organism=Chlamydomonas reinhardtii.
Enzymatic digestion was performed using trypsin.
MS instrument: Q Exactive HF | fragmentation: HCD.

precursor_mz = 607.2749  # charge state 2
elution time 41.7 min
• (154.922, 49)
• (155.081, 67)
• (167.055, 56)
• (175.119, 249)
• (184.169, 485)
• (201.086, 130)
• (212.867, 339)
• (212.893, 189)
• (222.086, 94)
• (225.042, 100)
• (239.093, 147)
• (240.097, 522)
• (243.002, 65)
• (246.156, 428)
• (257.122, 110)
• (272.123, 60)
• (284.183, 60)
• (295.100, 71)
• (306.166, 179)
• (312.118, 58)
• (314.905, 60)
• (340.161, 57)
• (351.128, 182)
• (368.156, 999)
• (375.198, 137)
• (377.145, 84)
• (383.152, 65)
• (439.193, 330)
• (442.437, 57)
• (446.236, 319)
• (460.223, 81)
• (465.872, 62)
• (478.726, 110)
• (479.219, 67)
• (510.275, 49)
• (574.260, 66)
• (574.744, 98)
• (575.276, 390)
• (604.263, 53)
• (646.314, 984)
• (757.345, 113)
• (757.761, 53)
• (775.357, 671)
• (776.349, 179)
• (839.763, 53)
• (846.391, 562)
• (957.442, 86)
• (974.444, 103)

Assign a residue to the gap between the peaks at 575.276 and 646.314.
The interval measures 71.038 and matches alanine (A), residue mass 71.037.

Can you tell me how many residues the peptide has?
The peptide is 11 residues long.

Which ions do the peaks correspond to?
y1 (175.119), internal AE (201.086), b2-H2O (222.086), b2 (240.097), y2 (246.156), internal QQ (257.122), internal AEA (272.123), a3 (340.161), b3-NH3 (351.128), b3 (368.156), y3 (375.198), b4 (439.193), y4 (446.236), y9-H2O 2+ (478.726), y9-NH3 2+ (479.219), y5 (575.276), y6 (646.314), y7-H2O (757.345), y7 (775.357), y8 (846.391), y9 (974.444)

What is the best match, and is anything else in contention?
- (pyro)-QQQAEAEAEAR, probability 99%

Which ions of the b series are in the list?
b2, b3 and b4.